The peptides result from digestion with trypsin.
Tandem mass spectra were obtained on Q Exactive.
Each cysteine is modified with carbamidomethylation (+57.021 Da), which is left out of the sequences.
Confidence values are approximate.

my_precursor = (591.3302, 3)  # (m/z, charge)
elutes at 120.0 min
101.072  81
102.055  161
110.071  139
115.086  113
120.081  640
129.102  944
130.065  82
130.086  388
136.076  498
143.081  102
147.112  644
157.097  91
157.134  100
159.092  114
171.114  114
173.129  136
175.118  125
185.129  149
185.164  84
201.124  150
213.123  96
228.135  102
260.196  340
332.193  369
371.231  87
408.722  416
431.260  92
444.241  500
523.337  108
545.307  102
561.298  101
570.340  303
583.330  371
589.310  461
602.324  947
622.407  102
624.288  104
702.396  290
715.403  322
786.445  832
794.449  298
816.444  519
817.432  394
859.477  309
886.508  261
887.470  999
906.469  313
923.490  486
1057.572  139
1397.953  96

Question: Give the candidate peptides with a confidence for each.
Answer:
#1 RPSTFLNAVALGNVGAGK | 99%

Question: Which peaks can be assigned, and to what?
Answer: 887.470 -> b8; 602.324 -> y7; 129.102 -> y1-H2O; 786.445 -> y9; 147.112 -> y1; 120.081 -> immonium F; 816.444 -> b7; 444.241 -> b8²⁺; 589.310 -> b5; 408.722 -> b7²⁺; 130.086 -> y1-NH3; 332.193 -> y4; 715.403 -> y8; 859.477 -> a8; 702.396 -> b6; 185.129 -> AL internal; 1057.572 -> b10; 171.114 -> AV internal; 545.307 -> y6; 228.135 -> LN internal; 157.134 -> AL-CO internal; 431.260 -> y5; 157.097 -> VG internal

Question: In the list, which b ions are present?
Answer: b5, b6, b7, b8 and b10.

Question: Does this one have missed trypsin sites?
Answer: None present.

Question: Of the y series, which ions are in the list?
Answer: y1, y4, y5, y6, y7, y8 and y9.

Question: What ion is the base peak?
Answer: The signal at m/z 887.470 corresponds to b8, namely the first 8 residues (RPSTFLNA), charge 1+.